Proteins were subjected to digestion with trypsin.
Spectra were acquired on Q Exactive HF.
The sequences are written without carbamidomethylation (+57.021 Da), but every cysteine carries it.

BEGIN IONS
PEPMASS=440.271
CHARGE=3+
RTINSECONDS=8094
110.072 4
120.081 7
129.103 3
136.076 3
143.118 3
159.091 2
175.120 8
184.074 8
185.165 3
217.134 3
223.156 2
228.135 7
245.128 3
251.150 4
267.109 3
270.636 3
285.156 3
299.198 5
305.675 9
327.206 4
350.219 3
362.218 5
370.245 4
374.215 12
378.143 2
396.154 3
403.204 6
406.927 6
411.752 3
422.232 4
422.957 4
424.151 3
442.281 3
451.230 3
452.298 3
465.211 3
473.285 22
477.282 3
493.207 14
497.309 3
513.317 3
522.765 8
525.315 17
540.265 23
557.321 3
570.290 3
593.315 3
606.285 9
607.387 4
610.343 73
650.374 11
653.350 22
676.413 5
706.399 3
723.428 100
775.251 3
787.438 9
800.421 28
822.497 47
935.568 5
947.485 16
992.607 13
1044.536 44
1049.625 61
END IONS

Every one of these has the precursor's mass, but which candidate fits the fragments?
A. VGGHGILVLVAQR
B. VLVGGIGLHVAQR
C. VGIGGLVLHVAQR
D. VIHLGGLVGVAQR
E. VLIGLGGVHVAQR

C

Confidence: very high
Fragment matches: 110.072 imm H, 129.103 a2+, 175.120 y1+, 223.156 int(LH-CO), 228.135 int(GIG), 251.150 int(LH), 285.156 int(GIGG), 305.675 y5++, 327.206 b4+, 350.219 int(VLH), 362.218 y6++, 374.215 y3+, 411.752 y7++, 473.285 y4+, 497.309 b6+, 525.315 y10++, 593.315 y5-NH3+, 610.343 y5+, 706.399 y6-NH3+, 723.428 y6+, 822.497 y7+, 992.607 y9+, 1049.625 y10+